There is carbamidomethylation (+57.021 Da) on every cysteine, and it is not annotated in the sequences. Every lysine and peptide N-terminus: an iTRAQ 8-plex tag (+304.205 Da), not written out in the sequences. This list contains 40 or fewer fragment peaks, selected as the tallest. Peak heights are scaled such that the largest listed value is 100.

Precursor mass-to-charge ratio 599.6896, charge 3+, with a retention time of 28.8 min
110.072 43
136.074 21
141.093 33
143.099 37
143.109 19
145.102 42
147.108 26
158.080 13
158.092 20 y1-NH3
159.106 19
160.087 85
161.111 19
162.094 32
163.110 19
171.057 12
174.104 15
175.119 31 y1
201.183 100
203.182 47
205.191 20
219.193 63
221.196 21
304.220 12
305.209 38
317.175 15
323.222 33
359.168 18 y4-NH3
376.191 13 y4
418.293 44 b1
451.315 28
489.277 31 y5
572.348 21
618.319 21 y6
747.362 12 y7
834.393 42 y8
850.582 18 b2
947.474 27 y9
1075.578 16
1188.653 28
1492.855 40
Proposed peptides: {"LKLSEELSGGR": "99%"}
Modified residues: only the fixed ones | Monoisotopic mass: 1796.0617 Da | Precursor mass error: -8.2 ppm | Backbone bonds with an ion: 8 of 10 | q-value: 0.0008 | Species: Mus musculus | Neutral mass: 1796.047 Da

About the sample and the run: The sample comes from Mus musculus. Recorded for this sample: material: cultured fibroblast cells; time: 24 h treatment; medium: DMEM with 10% fetal bovine serum; mixed in run: normal NIH-3T3 and Ras-transformed NIH-3T3 cells treated with vehicle (DMSO), geldanamycin, PU-H71 or pochoxime A. Protease used: trypsin. Which instrument? TripleTOF 5600.